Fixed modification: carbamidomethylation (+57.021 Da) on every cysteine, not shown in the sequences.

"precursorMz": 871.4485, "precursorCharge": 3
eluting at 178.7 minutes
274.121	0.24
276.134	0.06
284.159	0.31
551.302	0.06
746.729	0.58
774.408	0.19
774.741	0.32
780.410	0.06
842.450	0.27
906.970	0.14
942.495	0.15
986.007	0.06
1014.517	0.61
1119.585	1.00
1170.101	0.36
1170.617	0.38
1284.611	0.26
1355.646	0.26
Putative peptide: ICTPLGSAEGLTPVDGVTLRGDLDR (confidence 90%)
Mods: only the fixed ones
Chemical formula: C110H186N32O39S
Error: -1.5 ppm
Matched intensity: 67%
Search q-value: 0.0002
From protein: D-2-hydroxyglutarate dehydrogenase (ydiJ, Q88EH0)
Location: 533-557
Peak identities: 1119.585 -> y22++, 1014.517 -> y20++, 746.729 -> y22+++, 1170.101 -> y23++, 842.450 -> y16++, 274.121 -> b2+, 942.495 -> y18++, 906.970 -> y17++, 551.302 -> y10++, 986.007 -> y19++, 780.410 -> y23+++

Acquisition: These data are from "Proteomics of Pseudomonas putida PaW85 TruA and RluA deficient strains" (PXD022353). The sample was prepared from Pseudomonas putida KT2440. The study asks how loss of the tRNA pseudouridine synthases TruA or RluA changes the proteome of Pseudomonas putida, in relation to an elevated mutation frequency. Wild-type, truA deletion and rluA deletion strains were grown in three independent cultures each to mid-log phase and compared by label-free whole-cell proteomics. Experimental condition: strain: PaW85 (KT2440 isogenic); material: whole cells; genotype: rluA deletion; medium: M9 glucose + casamino acids; time: mid-log phase. Peptides were produced with trypsin as the protease. Analysis was carried out on LTQ Orbitrap XL.